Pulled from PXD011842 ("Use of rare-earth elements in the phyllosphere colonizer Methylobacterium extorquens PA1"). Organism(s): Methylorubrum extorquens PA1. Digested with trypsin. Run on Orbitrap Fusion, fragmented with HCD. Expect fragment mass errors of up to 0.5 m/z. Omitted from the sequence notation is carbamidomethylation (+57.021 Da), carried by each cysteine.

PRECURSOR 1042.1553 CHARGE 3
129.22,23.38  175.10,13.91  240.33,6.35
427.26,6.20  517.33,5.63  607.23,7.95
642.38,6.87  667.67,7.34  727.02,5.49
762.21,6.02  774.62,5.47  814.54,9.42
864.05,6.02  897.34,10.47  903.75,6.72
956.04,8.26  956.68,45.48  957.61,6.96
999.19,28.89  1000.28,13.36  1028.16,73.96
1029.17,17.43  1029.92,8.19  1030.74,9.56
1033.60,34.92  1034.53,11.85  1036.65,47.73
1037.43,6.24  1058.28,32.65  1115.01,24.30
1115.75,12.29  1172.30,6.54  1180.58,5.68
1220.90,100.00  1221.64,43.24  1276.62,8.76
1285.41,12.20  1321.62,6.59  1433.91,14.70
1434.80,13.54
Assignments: none made
Leading candidate: unknown
Neutral mass: 3123.444 Da